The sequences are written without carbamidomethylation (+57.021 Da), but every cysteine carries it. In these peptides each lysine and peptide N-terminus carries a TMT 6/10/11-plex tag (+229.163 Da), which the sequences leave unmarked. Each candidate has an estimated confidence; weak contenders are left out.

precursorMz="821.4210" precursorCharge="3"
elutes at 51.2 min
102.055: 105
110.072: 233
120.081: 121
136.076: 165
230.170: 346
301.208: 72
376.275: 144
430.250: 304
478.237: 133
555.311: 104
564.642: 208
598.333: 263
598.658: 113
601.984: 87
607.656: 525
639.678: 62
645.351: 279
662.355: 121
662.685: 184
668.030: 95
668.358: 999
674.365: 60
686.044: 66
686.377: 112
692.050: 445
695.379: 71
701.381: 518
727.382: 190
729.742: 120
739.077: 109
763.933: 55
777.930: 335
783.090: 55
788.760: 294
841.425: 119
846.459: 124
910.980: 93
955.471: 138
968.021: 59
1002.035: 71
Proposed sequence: AEPAENNLEKHELS(ph)VIM (confident, 99%)
Modifications: phosphorylation on S14
Elemental formula: C98[13C]8H175N24[15N]2O36PS
Monoisotopic mass: 2461.2330 Da
Error: +3.3 ppm
Cleavages seen: 8 of 16
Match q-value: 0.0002
Protein: Aquaporin-9 (Aqp9, Q9JJJ3)
Stretches of unproven order: P3-E5, L8-K10, L13-M17
Peak identities:
mz,ion
102.055,E immonium
110.072,H immonium
230.170,cleaved tag
301.208,b1
430.250,b2
727.382,b5
777.930,b10++
788.760,p-H3PO4+++
841.425,b6
846.459,b11++
910.980,b12++
955.471,b7
968.021,y15-H3PO4++
1002.035,b14-H3PO4++

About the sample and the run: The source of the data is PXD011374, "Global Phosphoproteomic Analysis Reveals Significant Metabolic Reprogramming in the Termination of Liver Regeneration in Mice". The sample comes from Mus musculus. enzyme=trypsin. Note that the data were acquired on Q Exactive Plus with HCD fragmentation.